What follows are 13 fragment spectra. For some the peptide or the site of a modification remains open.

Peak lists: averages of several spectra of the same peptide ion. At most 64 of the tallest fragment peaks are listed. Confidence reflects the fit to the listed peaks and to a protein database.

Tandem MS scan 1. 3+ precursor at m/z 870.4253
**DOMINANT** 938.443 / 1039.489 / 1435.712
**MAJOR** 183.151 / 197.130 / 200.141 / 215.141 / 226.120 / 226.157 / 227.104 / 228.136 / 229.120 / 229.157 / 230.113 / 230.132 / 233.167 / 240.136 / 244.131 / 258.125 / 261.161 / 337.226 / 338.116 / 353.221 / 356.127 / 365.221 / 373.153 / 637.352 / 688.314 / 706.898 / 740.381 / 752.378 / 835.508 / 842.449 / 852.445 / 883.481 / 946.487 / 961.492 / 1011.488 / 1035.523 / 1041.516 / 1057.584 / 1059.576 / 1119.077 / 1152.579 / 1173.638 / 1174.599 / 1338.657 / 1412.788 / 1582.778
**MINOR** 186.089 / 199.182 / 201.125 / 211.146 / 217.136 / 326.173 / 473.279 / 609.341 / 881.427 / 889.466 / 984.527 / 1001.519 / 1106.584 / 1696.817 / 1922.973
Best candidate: WADPAFPKNFPWLTGEDYWLR (near certain, 99%)
Modifications: none
Matched intensity: 37%
Taxon: Escherichia coli
Residues whose order the peaks leave open: W1-A2, P4-F6, P7-K8, Y18-R21
Fragment matches: y4 at 637.352; y5 at 752.378; y6 at 881.427; y7 at 938.443; y8 at 1039.489; y9 at 1152.579; y10 at 1338.657; y11 at 1435.712; y12 at 1582.778; y13 at 1696.817; y15++ at 961.492; y18++ at 1119.077; b2 at 258.125; b3 at 373.153; b6 at 688.314; a2 at 230.132

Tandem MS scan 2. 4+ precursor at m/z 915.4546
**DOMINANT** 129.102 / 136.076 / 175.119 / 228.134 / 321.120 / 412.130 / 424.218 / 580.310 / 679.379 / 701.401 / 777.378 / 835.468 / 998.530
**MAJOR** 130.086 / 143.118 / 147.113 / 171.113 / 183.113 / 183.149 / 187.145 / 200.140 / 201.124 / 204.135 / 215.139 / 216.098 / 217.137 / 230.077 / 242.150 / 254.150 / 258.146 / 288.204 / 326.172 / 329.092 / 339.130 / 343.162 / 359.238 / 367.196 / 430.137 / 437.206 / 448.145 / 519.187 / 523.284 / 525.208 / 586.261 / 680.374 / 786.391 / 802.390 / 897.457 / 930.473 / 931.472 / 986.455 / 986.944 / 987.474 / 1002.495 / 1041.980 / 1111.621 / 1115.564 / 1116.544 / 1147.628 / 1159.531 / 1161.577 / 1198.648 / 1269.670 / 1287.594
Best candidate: YN(+0.98)KNQYYGITAGPAYRINDWASIYGVVGVGYGK (long shot, 30%) or YNKNQYYGITAGPAYRIN(+0.98)DWASIYGVVGVGYGK (long shot, 30%) or YNKN(+0.98)QYYGITAGPAYRINDWASIYGVVGVGYGK (long shot, 25%)
The doubt is over which residue is modified.
Taxon: Escherichia coli
Fragment matches (best match): y1 at 147.113; y2 at 204.135; y3 at 367.196; y4 at 424.218; y5 at 523.284; y6 at 580.310; y7 at 679.379; y9 at 835.468; y10 at 998.530; y11 at 1111.621; y12 at 1198.648; y13 at 1269.670; y1-H2O at 129.102; y1-NH3 at 130.086; y15-NH3++ at 777.378; internal IND at 343.162; imm. Y at 136.076; y7 isotope at 680.374

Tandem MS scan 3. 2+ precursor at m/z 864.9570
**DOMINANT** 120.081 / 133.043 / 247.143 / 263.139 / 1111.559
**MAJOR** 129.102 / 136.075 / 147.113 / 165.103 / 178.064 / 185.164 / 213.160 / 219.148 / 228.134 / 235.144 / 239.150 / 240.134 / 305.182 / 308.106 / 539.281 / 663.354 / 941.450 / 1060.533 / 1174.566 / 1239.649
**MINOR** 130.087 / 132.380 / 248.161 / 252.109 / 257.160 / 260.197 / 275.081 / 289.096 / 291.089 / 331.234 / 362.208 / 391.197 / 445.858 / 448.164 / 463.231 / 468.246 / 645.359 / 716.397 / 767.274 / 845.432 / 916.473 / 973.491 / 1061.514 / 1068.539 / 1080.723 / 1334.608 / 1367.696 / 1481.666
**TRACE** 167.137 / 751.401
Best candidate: VYVQKGIYDQFVNR (very likely, 90%)
Modifications: none
Matched intensity: 39%
Taxon: Escherichia coli
Residues whose order the peaks leave open: V1-Y2, G6-I7, Y8-D9, Q10-R14
Fragment matches: y5 at 663.354; y7 at 941.450; y9 at 1111.559; y10 at 1239.649; y11 at 1367.696; b2 at 263.139; b3 at 362.208; a2 at 235.144; internal YVQ at 391.197; imm. F at 120.081; imm. Y at 136.075

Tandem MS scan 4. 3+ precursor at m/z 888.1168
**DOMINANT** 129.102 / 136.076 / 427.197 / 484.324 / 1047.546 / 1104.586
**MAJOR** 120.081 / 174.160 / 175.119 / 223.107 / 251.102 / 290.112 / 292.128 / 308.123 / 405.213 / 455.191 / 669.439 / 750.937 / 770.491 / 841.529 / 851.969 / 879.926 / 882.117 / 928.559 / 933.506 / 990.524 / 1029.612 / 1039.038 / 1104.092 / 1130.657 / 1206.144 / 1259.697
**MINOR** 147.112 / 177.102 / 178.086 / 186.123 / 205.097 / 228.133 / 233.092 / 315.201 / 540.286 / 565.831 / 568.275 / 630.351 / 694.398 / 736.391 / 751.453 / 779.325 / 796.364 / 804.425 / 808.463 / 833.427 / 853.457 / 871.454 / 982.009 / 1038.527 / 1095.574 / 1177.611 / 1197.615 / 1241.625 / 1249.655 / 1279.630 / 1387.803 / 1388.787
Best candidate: YSGFLN(+0.98)NYSDLKETTSATGKPVLR (very likely, 85%) or YSGFLNN(+0.98)YSDLKETTSATGKPVLR (long shot, 10%)
The doubt is over which residue is modified.
Modifications: deamidation on N6
Matched intensity: 72%
Taxon: Escherichia coli
Residues whose order the peaks leave open: Y1-S2, G19-K20, P21-L23
Fragment matches (best match): y1 at 175.119; y4 at 484.324; y6 at 669.439; y7 at 770.491; y8 at 841.529; y9 at 928.559; y10 at 1029.612; y11 at 1130.657; y11++ at 565.831; y12 at 1259.697; y12++ at 630.351; y13 at 1387.803; y13++ at 694.398; y14++ at 750.937; y15++ at 808.463; y16++ at 851.969; y17++ at 933.506; y18++ at 990.524; y20++ at 1104.586; b2 at 251.102; b3 at 308.123; b4 at 455.191; b5 at 568.275; y18-NH3++ at 982.009; y19-H2O++ at 1039.038; y20-H2O++ at 1095.574; y22-H2O++ at 1197.615; y23-NH3++ at 1241.625; b2-H2O at 233.092; b3-H2O at 290.112; b7-H2O at 779.325; a2 at 223.107; a4 at 427.197; a5 at 540.286; precursor-H2O+++ at 882.117; internal GF-CO at 177.102; internal GK at 186.123; internal GF at 205.097; internal SGF at 292.128; internal SGFL at 405.213; imm. F at 120.081; imm. Y at 136.076; y13 isotope at 1388.787

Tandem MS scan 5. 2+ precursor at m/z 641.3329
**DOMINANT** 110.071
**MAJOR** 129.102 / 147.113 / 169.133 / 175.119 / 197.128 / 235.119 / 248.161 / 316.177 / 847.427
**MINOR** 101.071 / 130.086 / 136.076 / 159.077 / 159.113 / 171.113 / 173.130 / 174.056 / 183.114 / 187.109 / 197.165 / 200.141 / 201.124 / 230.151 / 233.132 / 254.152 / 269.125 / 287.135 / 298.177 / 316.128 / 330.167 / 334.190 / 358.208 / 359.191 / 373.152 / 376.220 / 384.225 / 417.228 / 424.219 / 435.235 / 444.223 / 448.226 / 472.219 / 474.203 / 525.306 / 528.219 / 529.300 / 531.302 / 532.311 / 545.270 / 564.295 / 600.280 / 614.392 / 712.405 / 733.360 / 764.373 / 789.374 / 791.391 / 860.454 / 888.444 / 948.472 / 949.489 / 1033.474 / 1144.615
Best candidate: HPVTP(+31.99)WGVQTK (near certain, 99%)
Modifications: dioxidation on P5
Matched intensity: 71%
Taxon: Escherichia coli
Residues whose order the peaks leave open: P5-W6, G7-V8
Fragment matches: y1 at 147.113; y2 at 248.161; y3 at 376.220; y5 at 532.311; y7 at 847.427; y7++ at 424.219; y8 at 948.472; y10 at 1144.615; b2 at 235.119; b3 at 334.190; b4 at 435.235; y1-H2O at 129.102; y1-NH3 at 130.086; y2-H2O at 230.151; y3-H2O at 358.208; y3-NH3 at 359.191; b3-H2O at 316.177; b4-H2O at 417.228; b7-H2O at 789.374; b8-H2O at 888.444; internal PV-CO at 169.133; internal VT-CO at 173.130; internal VT-H2O at 183.114; internal PV at 197.128; internal VT at 201.124; internal PVT at 298.177; internal P(+31.99)W at 316.128; internal VTP(+31.99) at 330.167; internal P(+31.99)WG at 373.152; internal P(+31.99)WGV at 472.219; internal TP(+31.99)WG at 474.203; internal P(+31.99)WGVQ at 600.280; imm. Q at 101.071; imm. H at 110.071; y8 isotope at 949.489

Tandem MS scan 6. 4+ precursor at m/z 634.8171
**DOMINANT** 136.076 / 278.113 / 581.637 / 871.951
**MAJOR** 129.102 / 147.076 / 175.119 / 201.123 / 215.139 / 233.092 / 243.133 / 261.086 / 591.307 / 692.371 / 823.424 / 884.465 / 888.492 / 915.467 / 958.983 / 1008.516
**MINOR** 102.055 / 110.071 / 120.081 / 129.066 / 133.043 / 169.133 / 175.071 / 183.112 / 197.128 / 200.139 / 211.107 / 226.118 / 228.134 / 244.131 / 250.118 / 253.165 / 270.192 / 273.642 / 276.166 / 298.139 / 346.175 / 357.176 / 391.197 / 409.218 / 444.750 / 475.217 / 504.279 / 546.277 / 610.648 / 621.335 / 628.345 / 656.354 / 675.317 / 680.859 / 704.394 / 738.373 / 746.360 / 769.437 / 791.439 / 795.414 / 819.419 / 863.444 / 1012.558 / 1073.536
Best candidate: YN(+0.98)LEVSSPGLDRPLFTAEHYAR (near certain, 99%)
Modifications: deamidation on N2
Matched intensity: 51%
Taxon: Escherichia coli
Residues whose order the peaks leave open: Y1-E4, G9-L10, R12-T16, Y20-A21
Fragment matches: y1 at 175.119; y3 at 409.218; y4 at 546.277; y4++ at 273.642; y5 at 675.317; y6 at 746.360; y11++ at 680.859; y12++ at 738.373; y14++ at 823.424; y15++ at 871.951; y15+++ at 581.637; y16++ at 915.467; y16+++ at 610.648; y17++ at 958.983; y18++ at 1008.516; y15-NH3++ at 863.444; b2-H2O at 261.086; internal SS-CO at 147.076; internal SS at 175.071; internal LE-CO at 215.139; internal LE at 243.133; imm. E at 102.055; imm. H at 110.071; imm. F at 120.081; imm. Y at 136.076

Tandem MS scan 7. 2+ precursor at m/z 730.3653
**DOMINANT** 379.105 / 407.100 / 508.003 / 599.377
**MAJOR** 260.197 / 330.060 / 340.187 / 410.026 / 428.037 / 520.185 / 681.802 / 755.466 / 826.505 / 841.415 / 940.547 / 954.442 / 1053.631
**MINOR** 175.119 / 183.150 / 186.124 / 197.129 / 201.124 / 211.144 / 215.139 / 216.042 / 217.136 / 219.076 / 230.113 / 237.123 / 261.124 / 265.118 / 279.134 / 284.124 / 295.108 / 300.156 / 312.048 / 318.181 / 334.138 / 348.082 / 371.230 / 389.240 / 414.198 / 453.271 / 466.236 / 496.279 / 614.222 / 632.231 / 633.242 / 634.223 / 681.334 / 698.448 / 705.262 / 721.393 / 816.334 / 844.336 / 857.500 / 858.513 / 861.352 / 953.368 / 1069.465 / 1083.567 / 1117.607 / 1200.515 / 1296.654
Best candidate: YY(+79.97)LNAGVPIEIK (toss-up, 50%) or Y(+79.97)YLNAGVPIEIK (toss-up, 45%)
The doubt is over which residue is modified.
Taxon: Escherichia coli
Fragment matches (best match): y2 at 260.197; y3 at 389.240; y5 at 599.377; y6 at 698.448; y7 at 755.466; y8 at 826.505; y9 at 940.547; y10 at 1053.631; y11 at 1296.654; b2 at 407.100; b3 at 520.185; b4 at 634.223; b5 at 705.262; b7 at 861.352; y3-H2O at 371.230; b7-NH3 at 844.336; a2 at 379.105; internal PI-CO at 183.150; internal VP at 197.129; internal PI at 211.144; internal PIE at 340.187; internal PIEI at 453.271; imm. Y(ph) at 216.042

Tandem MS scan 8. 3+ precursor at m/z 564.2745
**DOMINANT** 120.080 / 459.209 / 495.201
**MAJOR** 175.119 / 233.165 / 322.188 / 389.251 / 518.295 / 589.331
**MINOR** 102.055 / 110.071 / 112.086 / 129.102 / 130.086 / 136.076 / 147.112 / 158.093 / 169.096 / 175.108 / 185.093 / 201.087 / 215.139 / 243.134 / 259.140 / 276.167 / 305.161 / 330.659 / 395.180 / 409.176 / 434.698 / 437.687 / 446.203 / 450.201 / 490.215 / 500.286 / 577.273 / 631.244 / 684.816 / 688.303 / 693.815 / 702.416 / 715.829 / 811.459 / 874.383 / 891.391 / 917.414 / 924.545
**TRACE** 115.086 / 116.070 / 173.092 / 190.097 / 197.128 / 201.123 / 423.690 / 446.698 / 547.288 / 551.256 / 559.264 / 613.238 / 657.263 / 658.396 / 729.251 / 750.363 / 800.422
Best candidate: FIFLEEGDIAEITR with a potassium ion in place of a proton (+37.956 Da) (unlocalised) (near certain, 99%)
Taxon: Escherichia coli
Fragment matches: y1 at 175.119; y2 at 276.167; y3 at 389.251; y4 at 518.295; y5 at 589.331; y6 at 702.416; y12++ at 715.829; b7 at 874.383; y1-NH3 at 158.093; y2-NH3 at 259.140; y4-H2O at 500.286; y7-NH3 at 800.422; a2 at 233.165; internal AE-CO at 173.092; internal IT-H2O at 197.128; internal AE at 201.087; internal IT at 215.139; internal EI at 243.134; imm. E at 102.055; imm. R-NH3 at 112.086; imm. F at 120.080

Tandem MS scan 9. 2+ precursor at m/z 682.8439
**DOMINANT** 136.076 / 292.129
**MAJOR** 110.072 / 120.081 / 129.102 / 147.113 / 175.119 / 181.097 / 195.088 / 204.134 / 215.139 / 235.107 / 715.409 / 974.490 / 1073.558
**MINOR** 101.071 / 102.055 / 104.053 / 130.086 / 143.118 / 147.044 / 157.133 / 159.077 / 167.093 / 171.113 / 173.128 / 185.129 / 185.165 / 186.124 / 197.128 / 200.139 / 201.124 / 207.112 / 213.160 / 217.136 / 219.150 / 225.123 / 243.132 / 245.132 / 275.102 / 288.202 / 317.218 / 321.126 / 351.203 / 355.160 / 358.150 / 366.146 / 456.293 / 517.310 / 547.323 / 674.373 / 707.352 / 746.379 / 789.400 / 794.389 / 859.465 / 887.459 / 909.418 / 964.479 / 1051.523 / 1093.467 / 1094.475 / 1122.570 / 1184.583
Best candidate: YQVDINN(+0.98)LTQR (likely, 65%) or YQVDIN(+0.98)NLTQR (long shot, 35%)
The doubt is over which residue is modified.
Taxon: Escherichia coli
Fragment matches (best match): y1 at 175.119; y4 at 517.310; y6 at 746.379; y7 at 859.465; y8 at 974.490; y9 at 1073.558; b2 at 292.129; y10-NH3 at 1184.583; b2-NH3 at 275.102; imm. Q at 101.071; imm. Y at 136.076

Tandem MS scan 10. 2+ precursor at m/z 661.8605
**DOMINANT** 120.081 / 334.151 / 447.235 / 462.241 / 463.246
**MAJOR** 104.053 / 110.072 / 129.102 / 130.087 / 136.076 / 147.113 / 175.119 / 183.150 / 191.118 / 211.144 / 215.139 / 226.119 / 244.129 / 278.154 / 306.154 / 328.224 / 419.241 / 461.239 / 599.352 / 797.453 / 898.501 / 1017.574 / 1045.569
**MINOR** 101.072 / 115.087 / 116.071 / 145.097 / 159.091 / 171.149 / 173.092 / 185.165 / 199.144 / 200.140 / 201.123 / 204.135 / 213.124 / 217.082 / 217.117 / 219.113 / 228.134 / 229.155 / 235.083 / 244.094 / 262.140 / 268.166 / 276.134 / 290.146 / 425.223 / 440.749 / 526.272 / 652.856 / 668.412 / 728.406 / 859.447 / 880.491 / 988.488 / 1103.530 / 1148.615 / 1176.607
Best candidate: VVREALETFMK (near certain, 99%)
Modifications: none
Matched intensity: 32%
Taxon: Escherichia coli
Residues whose order the peaks leave open: R3-L6
Fragment matches: y1 at 147.113; y2 at 278.154; y3 at 425.223; y4 at 526.272; b2 at 199.144; b6 at 668.412; b7 at 797.453; b8 at 898.501; b9 at 1045.569; b10 at 1176.607; y1-H2O at 129.102; y1-NH3 at 130.087; b8-H2O at 880.491; b8-H2O++ at 440.749; a2 at 171.149; a9 at 1017.574; a10 at 1148.615; precursor-H2O++ at 652.856; imm. M at 104.053; imm. F at 120.081

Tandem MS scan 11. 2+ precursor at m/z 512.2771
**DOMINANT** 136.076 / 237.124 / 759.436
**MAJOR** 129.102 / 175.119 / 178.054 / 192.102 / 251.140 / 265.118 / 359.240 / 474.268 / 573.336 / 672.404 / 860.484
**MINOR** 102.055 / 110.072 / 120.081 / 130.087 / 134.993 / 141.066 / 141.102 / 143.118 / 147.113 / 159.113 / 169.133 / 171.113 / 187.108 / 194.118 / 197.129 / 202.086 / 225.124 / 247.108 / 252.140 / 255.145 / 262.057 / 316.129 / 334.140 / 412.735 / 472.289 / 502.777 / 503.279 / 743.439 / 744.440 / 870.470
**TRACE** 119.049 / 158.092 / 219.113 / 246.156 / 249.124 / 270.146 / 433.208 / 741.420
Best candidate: YTSVVDLAR (near certain, 99%)
Modifications: none
Matched intensity: 62%
Taxon: Escherichia coli
Residues whose order the peaks leave open: none
Fragment matches: y1 at 175.119; y2 at 246.156; y3 at 359.240; y4 at 474.268; y5 at 573.336; y6 at 672.404; y7 at 759.436; y8 at 860.484; b2 at 265.118; y1-NH3 at 158.092; y7-H2O at 741.420; b2-H2O at 247.108; b3-H2O at 334.140; b4-H2O at 433.208; a2 at 237.124; internal SV-CO at 159.113; internal SV at 187.108; imm. Y at 136.076

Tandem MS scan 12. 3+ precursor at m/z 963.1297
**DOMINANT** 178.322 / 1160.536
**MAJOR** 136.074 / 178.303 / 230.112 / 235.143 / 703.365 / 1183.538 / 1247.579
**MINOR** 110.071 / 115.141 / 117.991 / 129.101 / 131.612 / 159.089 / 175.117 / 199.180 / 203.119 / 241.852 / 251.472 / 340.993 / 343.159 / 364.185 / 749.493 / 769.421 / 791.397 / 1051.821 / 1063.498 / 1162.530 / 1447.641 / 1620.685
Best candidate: YVTWQIYDNIAATTSPSSGEGLQETR (very likely, 90%)
Modifications: none
Matched intensity: 46%
Taxon: Escherichia coli
Residues whose order the peaks leave open: Y1-T3, W4-I6, Y7-N9, I10-T14, S17-E20, G21-T25
Fragment matches: y1 at 175.117; y6 at 703.365; y10 at 1063.498; y11 at 1160.536; y12 at 1247.579; b3 at 364.185; b6 at 791.397; b9 at 1183.538; a2 at 235.143; internal DNI at 343.159; imm. Y at 136.074; imm. W at 159.089

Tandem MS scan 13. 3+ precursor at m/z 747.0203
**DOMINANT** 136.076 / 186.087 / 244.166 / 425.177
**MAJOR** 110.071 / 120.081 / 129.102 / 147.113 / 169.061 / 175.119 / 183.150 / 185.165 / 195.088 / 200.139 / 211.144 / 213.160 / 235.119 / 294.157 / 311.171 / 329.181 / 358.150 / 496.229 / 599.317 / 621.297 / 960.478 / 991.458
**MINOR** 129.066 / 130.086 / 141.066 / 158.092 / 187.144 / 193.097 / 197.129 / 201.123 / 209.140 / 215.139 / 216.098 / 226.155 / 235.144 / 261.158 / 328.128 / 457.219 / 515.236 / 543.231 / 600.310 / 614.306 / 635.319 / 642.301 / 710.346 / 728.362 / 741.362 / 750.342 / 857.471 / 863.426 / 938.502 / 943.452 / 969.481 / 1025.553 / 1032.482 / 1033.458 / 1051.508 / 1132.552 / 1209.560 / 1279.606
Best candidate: GQYGHVVIDM(+15.99)YPLEPGSNPK + a sodium ion in place of a proton (+21.982 Da) (site open) (near certain, 99%)
Taxon: Escherichia coli
Fragment matches: y1 at 147.113; y2 at 244.166; y6 at 599.317; y7 at 728.362; y9 at 938.502; b2 at 186.087; b5 at 543.231; b6 at 642.301; b7 at 741.362; b9 at 991.458; b9++ at 496.229; y1-H2O at 129.102; y1-NH3 at 130.086; y2-H2O at 226.155; y7-H2O at 710.346; b2-NH3 at 169.061; a2 at 158.092; a5 at 515.236; a6 at 614.306; internal GHV at 294.157; internal YGH at 358.150; internal YGHV at 457.219; imm. H at 110.071; imm. Y at 136.076; y6 isotope at 600.310

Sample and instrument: Sample from Escherichia coli. The fragments were produced by HCD.